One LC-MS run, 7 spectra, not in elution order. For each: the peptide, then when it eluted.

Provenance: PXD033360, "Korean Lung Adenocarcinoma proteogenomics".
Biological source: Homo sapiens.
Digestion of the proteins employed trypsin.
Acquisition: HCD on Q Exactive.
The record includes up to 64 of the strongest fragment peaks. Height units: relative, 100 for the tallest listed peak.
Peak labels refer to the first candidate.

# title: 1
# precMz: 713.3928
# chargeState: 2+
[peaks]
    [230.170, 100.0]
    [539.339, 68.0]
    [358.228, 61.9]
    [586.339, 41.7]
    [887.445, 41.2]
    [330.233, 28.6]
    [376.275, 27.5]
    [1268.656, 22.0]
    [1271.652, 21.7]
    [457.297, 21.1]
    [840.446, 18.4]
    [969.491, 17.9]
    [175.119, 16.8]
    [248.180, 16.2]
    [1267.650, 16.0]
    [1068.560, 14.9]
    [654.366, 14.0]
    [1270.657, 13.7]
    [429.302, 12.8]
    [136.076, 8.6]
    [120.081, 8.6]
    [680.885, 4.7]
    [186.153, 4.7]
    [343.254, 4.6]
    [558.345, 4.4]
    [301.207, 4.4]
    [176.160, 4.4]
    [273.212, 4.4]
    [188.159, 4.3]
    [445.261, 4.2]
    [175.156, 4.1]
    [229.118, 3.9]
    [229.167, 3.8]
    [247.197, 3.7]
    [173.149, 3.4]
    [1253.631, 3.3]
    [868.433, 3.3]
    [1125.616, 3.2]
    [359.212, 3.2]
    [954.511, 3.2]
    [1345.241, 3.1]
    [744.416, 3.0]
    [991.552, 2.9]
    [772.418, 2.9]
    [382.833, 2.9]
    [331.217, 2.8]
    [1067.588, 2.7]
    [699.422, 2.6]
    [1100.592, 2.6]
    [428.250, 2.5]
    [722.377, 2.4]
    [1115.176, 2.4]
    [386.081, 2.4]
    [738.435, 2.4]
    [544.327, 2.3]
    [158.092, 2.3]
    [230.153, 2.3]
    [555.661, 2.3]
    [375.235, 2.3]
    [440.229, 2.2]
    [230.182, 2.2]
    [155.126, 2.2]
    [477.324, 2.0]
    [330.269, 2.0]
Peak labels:
136.076 Y immonium
229.118 internal VE
230.170 intact tag
330.233 a1
358.228 b1
376.275 y1
429.302 a2
457.297 b2
539.339 y2
558.345 a3
586.339 b3
654.366 y3
772.418 b4
840.446 y4
887.445 b5
969.491 y5
1068.560 y6
First choice: [+229.1629]-QVEWDYK[+229.1629] (99%)
RT: 138.3 min

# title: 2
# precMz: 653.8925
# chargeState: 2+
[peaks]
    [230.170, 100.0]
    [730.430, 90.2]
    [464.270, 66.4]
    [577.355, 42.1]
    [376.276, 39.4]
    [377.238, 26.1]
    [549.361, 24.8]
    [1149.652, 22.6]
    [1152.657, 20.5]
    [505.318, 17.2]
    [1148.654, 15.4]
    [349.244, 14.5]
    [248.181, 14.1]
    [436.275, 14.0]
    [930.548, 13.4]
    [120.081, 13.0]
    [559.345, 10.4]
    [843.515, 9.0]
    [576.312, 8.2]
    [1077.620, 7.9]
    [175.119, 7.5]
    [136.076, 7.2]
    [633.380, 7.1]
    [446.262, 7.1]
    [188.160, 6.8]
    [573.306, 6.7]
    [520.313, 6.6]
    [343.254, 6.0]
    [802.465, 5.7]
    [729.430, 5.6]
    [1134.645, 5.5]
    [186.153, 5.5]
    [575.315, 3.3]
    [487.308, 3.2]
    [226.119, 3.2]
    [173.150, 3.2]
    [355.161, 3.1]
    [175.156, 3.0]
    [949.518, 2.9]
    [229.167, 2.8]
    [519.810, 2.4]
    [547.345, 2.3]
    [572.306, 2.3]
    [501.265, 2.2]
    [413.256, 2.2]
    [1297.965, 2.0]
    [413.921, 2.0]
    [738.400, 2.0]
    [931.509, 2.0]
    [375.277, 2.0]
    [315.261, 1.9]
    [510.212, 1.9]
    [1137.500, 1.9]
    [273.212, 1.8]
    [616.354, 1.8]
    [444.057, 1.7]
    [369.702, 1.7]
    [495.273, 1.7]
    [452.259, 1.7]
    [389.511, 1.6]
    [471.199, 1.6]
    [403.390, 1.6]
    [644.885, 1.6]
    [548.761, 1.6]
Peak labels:
120.081 F immonium
226.119 internal PQ
230.170 intact tag
349.244 a1
355.161 internal PQE
376.276 y1
377.238 b1
413.256 y5-H2O++
436.275 a2
446.262 b2-H2O
464.270 b2
487.308 y2-H2O
505.318 y2
549.361 a3
559.345 b3-H2O
577.355 b3
616.354 y3-NH3
633.380 y3
644.885 p-H2O++
730.430 y4
802.465 b5
843.515 y5
930.548 y6
931.509 b6
First choice: [+229.1629]-FSLPQEK[+229.1629] (99%)
RT: 140.0 min

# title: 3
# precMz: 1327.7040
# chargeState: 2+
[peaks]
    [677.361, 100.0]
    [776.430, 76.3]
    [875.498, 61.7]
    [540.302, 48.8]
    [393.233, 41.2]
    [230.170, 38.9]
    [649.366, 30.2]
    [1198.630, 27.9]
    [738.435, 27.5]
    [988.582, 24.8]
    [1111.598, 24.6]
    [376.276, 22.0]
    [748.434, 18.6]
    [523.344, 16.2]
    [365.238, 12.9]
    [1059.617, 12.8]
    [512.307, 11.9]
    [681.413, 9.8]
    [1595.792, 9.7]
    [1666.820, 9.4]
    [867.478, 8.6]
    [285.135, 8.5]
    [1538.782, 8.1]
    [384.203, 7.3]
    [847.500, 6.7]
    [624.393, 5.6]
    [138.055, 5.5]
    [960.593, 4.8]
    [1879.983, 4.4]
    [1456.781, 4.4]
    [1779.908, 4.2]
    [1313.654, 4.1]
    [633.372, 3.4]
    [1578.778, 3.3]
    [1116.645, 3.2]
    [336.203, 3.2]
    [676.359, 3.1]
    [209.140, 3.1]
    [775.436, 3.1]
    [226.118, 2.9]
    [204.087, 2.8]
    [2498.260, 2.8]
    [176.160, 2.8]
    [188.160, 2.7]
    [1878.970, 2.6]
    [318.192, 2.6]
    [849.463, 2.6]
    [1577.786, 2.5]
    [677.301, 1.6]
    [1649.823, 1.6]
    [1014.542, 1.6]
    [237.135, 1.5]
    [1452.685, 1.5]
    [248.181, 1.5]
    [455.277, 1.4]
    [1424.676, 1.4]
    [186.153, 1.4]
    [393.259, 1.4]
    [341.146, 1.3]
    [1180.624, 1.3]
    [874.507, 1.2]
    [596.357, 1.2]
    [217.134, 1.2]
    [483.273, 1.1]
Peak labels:
209.140 internal HV-CO
226.118 internal PQ
230.170 intact tag
237.135 internal HV
285.135 internal FH
336.203 internal HVV
341.146 internal PQD
365.238 a1
376.276 y1
384.203 internal FHV
393.233 b1
483.273 internal FHVV
512.307 a2
523.344 y2
540.302 b2
624.393 y3
649.366 a3
677.361 b3
681.413 y4
738.435 y5
748.434 a4
776.430 b4
847.500 a5
849.463 y6-H2O
867.478 y6
875.498 b5
960.593 a6
988.582 b6
1014.542 y7
1059.617 b7
1111.598 y8
1116.645 b8
1180.624 y9-H2O
1198.630 y9
1313.654 y10
1456.781 b11
1538.782 y12
1577.786 y13-H2O
1578.778 y13-NH3
1595.792 y13
1666.820 y14
1779.908 y15
1878.970 y16
1879.983 y16 isotope
First choice: [+229.1629]-YFHVVIAGPQDSPFEGGTFK[+229.1629] (99%)
RT: 161.4 min

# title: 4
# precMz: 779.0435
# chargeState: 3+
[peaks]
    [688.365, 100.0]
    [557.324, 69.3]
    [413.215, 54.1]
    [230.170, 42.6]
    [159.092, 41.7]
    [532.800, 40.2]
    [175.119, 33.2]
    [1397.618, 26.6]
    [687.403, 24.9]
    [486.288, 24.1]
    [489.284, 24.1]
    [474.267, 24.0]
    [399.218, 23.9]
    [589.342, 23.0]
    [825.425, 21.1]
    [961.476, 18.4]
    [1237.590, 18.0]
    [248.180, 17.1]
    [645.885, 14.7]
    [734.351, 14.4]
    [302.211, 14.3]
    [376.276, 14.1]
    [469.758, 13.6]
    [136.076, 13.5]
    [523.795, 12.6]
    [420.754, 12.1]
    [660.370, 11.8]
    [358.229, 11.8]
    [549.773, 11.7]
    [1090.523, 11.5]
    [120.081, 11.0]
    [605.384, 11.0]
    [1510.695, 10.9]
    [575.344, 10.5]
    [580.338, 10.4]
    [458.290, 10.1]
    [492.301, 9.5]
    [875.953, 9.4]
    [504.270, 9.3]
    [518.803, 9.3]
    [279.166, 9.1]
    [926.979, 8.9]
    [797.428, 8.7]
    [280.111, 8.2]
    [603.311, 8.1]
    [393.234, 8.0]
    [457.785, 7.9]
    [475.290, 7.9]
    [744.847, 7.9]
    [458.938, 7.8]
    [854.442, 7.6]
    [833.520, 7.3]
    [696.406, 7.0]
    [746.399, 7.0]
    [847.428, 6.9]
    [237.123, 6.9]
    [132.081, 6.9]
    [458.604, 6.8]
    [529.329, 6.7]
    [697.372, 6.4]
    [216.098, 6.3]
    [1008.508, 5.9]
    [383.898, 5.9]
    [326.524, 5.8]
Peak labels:
120.081 F immonium
175.119 y1
230.170 intact tag
358.229 b1
413.215 b5++
458.290 a2
469.758 b6++
474.267 y4
486.288 b2
529.329 a3
549.773 b7++
557.324 b3
603.311 y5
660.370 a4
688.365 b4
734.351 y6
744.847 b10++
797.428 a5
825.425 b5
847.428 y7
961.476 y8
1090.523 y9
1237.590 y10
1397.618 y11
1510.695 y12
First choice: [+229.1629]-QQAMHLC[+57.0215]FENLMEGIER (99%)
RT: 162.5 min

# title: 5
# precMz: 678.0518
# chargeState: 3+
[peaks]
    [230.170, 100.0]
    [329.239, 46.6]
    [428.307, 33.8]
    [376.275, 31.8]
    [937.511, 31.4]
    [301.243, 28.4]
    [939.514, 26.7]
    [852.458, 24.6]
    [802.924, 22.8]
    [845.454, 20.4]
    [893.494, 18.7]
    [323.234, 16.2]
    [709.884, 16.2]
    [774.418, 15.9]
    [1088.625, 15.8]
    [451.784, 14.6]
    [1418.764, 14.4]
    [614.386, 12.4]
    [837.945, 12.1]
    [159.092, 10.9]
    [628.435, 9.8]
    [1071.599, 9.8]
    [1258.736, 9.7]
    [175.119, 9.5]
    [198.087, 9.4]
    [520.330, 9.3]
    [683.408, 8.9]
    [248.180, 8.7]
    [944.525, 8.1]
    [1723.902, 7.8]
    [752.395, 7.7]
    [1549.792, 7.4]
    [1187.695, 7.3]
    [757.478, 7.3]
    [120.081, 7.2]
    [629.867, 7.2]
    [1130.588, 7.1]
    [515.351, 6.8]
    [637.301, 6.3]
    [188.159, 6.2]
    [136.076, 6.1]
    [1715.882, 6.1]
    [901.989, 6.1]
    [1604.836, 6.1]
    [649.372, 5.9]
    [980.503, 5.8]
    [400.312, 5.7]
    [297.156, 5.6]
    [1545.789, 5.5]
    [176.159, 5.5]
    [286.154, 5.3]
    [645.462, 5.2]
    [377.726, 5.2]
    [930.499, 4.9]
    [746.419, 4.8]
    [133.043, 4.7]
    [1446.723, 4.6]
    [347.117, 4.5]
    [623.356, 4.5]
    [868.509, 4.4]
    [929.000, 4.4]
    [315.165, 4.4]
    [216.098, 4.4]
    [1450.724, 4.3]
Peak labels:
133.043 C(cam) immonium
159.092 W immonium
230.170 intact tag
286.154 internal VW
301.243 a1
323.234 y3++
329.239 b1
347.117 internal WC[+57.0215]
376.275 y1
400.312 a2
428.307 b2
451.784 y5++
515.351 y2-NH3
614.386 b3
628.435 y3-NH3
629.867 y9++
645.462 y3
709.884 y10++
746.419 a4
757.478 y4-NH3
774.418 b4
802.924 y11++
845.454 b5
852.458 y12++
944.525 b6
1071.599 y7-NH3
1088.625 y7
1130.588 b8
1187.695 y8
1258.736 y9
1418.764 y10
1604.836 y11
First choice: [+229.1629]-VVWC[+57.0215]AVGEQELRK[+229.1629] (99%)
RT: 144.4 min

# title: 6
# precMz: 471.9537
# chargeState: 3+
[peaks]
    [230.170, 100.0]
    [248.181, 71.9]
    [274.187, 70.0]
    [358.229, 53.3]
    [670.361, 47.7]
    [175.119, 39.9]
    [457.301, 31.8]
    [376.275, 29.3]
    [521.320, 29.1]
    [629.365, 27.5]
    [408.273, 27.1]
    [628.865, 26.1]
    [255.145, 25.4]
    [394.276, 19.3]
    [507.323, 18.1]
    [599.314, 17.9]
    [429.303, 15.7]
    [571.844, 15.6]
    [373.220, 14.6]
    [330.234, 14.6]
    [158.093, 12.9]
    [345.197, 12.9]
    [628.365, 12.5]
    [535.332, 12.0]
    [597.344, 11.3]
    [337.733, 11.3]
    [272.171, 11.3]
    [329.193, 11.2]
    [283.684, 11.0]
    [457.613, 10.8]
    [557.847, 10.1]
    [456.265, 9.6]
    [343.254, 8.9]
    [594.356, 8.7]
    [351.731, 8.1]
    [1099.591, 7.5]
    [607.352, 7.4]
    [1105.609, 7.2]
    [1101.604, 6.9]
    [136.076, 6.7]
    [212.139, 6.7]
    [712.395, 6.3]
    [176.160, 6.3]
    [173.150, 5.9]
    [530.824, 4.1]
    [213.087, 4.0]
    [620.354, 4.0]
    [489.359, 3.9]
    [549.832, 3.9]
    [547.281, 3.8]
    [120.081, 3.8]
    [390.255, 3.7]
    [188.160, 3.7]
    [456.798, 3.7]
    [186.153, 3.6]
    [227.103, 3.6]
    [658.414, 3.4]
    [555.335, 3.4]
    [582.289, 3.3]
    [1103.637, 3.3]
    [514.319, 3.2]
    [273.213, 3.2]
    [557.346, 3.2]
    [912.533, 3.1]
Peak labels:
158.093 y1-NH3
175.119 y1
230.170 intact tag
255.145 y2-NH3
272.171 y2
345.197 b1
351.731 b2++
373.220 y3
408.273 b3++
456.798 b4++
521.320 b5++
535.332 y7++
571.844 b6++
582.289 y5-NH3
599.314 y5
712.395 y6
First choice: [+229.1629]-DK[+229.1629]LPETPR (99%)
RT: 99.0 min

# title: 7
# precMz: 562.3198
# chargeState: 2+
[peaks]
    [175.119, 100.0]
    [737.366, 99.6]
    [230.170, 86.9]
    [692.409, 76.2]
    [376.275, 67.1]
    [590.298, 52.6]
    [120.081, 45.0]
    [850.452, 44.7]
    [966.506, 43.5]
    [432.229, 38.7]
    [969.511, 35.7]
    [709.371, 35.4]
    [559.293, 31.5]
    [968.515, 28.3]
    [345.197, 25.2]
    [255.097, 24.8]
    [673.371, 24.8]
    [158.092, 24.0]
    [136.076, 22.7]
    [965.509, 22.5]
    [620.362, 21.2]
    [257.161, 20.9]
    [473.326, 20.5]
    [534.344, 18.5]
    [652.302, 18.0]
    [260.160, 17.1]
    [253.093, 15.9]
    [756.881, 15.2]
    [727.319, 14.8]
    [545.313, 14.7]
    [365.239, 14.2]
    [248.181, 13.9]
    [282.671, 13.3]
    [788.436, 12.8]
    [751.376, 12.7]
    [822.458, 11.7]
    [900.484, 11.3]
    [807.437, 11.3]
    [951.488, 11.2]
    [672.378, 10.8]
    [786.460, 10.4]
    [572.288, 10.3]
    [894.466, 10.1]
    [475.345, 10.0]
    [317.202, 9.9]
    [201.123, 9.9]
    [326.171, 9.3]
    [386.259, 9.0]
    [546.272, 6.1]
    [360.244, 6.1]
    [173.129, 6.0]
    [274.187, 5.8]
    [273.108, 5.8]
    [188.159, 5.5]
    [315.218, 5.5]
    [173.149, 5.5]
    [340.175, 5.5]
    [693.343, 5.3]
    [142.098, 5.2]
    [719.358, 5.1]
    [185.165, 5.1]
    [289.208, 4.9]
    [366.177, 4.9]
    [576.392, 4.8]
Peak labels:
120.081 F immonium
158.092 y1-NH3
175.119 y1
230.170 intact tag
257.161 y2-NH3
274.187 y2
289.208 a1
317.202 b1
432.229 b2
534.344 y4
572.288 b4-H2O
590.298 b4
692.409 y6
709.371 a5
719.358 b5-H2O
737.366 b5
807.437 y7
822.458 a6
850.452 b6
First choice: [+229.1629]-SDGTFLVR (99%)
RT: 124.9 min